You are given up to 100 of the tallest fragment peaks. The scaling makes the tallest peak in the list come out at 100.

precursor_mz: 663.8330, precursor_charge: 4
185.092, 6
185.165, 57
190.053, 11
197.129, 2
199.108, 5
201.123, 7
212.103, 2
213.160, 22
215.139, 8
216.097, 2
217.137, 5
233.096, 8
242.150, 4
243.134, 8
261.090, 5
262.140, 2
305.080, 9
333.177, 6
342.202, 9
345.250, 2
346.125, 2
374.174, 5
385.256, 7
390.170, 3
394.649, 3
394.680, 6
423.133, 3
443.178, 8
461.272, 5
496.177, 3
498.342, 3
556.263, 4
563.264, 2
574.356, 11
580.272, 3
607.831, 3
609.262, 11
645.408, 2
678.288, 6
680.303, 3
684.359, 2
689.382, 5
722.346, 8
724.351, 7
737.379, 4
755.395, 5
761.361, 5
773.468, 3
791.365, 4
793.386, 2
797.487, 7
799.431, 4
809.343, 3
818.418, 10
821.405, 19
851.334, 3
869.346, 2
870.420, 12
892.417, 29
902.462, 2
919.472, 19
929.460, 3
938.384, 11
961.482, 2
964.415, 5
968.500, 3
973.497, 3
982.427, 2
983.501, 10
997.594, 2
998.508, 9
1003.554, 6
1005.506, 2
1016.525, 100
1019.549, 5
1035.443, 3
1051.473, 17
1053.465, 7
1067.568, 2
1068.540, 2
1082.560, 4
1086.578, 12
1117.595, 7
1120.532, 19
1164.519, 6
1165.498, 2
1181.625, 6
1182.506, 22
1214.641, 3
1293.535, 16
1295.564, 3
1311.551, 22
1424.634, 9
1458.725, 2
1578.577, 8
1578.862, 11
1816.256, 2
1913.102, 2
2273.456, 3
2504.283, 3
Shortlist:
- VLEMIDNEHLAEEIPTEDLKADK 99%
Modifications: none | Theoretical neutral mass: 2651.3000 Da | Explained intensity: 36% | Cleavages seen: 11 of 22 | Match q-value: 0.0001 | Neutral mass: 2651.303 Da | Stretches of unproven order: V1-L2, M4-L10, A11-I14, D22-K23
Fragment annotation:
185.165	a2
213.160	b2
262.140	y2
333.177	y3
342.202	b3
346.125	internal TED
374.174	internal LEM
443.178	internal PTED
461.272	y4
496.177	internal DNEH
556.263	internal PTEDL
574.356	y5
684.359	internal PTEDLK
689.382	y6
818.418	y7
919.472	y8
998.508	y9-H2O
1016.525	y9
1458.725	y13

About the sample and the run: Species of origin: Schistosoma mansoni. Sample conditions: material: esophageal fragment; time: adult, 45 days after mouse infection. The proteins had been digested by trypsin.